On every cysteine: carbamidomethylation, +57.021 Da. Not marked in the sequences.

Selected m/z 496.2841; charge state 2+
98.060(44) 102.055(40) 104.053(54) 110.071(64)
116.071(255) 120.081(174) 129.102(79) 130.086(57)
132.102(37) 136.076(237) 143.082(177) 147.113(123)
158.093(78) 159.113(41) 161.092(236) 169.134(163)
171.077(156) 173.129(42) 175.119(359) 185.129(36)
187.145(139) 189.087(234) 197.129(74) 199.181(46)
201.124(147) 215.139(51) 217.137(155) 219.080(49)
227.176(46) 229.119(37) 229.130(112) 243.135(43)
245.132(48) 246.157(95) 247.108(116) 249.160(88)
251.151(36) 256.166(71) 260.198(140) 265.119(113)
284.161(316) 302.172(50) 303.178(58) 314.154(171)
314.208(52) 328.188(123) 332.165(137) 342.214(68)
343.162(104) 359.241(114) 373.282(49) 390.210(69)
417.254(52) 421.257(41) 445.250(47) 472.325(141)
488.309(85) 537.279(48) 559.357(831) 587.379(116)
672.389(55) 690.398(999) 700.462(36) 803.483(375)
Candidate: STIMSLIAR
Confidence in the match: firm
Elemental formula: C42H78N12O13S
Theoretical neutral mass: 990.5532 Da
Error: +0.4 ppm
Matched intensity: 65%
Backbone bonds with an ion: 7 of 8
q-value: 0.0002
Precursor neutral mass: 990.554 Da
Order taken from the database: S1-T2
Assigned peaks:
98.060(44) [n/a] 102.055(40) [n/a] 104.053(54) [immonium M] 110.071(64) [n/a]
116.071(255) [n/a] 120.081(174) [n/a] 129.102(79) [n/a] 130.086(57) [n/a]
132.102(37) [n/a] 136.076(237) [n/a] 143.082(177) [n/a] 147.113(123) [n/a]
158.093(78) [y(1)-NH3+] 159.113(41) [n/a] 161.092(236) [a(2)+] 169.134(163) [n/a]
171.077(156) [b(2)-H2O+] 173.129(42) [int(SL-CO)] 175.119(359) [y(1)+] 185.129(36) [int(IA)]
187.145(139) [int(TI-CO)] 189.087(234) [b(2)+] 197.129(74) [int(TI-H2O)] 199.181(46) [int(LI-CO)]
201.124(147) [int(SL)] 215.139(51) [int(TI)] 217.137(155) [int(IM-CO)] 219.080(49) [int(MS)]
227.176(46) [int(LI)] 229.119(37) [n/a] 229.130(112) [y(2)-NH3+] 243.135(43) [n/a]
245.132(48) [int(IM)] 246.157(95) [y(2)+] 247.108(116) [n/a] 249.160(88) [n/a]
251.151(36) [n/a] 256.166(71) [n/a] 260.198(140) [n/a] 265.119(113) [n/a]
284.161(316) [b(3)-H2O+] 302.172(50) [b(3)+] 303.178(58) [n/a] 314.154(171) [int(IMS-H2O)]
314.208(52) [int(SLI)] 328.188(123) [n/a] 332.165(137) [int(IMS)] 342.214(68) [y(3)-NH3+]
343.162(104) [n/a] 359.241(114) [y(3)+] 373.282(49) [n/a] 390.210(69) [n/a]
417.254(52) [n/a] 421.257(41) [n/a] 445.250(47) [int(IMSL)] 472.325(141) [y(4)+]
488.309(85) [n/a] 537.279(48) [n/a] 559.357(831) [y(5)+] 587.379(116) [n/a]
672.389(55) [y(6)-H2O+] 690.398(999) [y(6)+] 700.462(36) [n/a] 803.483(375) [y(7)+]
Likely co-fragmented peptide: GLIHIGEINFSAGR, charge 3, m/z 495.27; its peaks: 303.178: y(3)+, 390.210: y(4)+, 421.257: b(4)+, 537.279: y(5)+

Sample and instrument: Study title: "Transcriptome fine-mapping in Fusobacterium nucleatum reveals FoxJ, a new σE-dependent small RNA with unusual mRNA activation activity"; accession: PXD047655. Species: Fusobacterium nucleatum subsp. nucleatum ATCC 23726. Sample details: strain: ATCC 23726; material: cells; genome: NZ_CP028109.1. The protein sample was treated with trypsin for digestion. MS2 spectra: HCD, acquired on Orbitrap Fusion.